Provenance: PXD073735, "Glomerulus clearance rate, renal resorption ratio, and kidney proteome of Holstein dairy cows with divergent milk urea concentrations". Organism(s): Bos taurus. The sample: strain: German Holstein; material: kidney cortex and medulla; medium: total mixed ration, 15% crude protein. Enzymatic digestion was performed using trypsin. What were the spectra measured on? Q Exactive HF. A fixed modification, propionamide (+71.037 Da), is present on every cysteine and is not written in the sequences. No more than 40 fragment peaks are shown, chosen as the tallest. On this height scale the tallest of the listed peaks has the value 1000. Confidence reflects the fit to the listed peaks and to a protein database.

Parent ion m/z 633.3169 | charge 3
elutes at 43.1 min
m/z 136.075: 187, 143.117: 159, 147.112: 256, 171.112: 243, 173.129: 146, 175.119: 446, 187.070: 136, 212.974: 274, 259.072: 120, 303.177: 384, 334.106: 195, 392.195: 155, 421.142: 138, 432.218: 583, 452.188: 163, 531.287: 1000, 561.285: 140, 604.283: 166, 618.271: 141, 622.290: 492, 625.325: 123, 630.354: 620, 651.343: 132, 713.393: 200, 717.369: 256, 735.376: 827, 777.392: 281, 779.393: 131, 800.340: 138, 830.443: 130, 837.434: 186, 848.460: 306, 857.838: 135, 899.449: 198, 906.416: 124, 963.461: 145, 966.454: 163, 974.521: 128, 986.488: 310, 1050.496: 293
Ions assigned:
ion	m/z
y1 +R	175.119
y2 +Q	303.177
y3 +E	432.218
y4 +V	531.287
y5 +V	630.354
y6 +M[+15.9949]	777.392
y8 +GE	963.461
y9 +S	1050.496
b2 +EG	187.070
b4 +HQ	452.188
b6 +VA	622.290
b7 +L	735.376
b8 +L	848.460
b11++ +SGE	561.285
y6-CH4SO	713.393
y8-CH4SO	899.449
y9-CH4SO	986.488
y14-NH3++	779.393
b6-H2O	604.283
b7-H2O	717.369
b8-H2O	830.443
internal VA-CO	143.117
internal VA	171.112
internal GEM[+15.9949]	334.106
Candidates:
#1 EGHQVALLSGEM[+15.9949]VVEQR	firm, 99%
Molecular formula: C79H132N24O28S; Precursor error: -3.9 ppm; Bond coverage: 12 of 16; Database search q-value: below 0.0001; Neutral mass: 1896.929 Da; Residues the ladder does not order: E1-G2, H3-Q4, V5-A6, G10-E11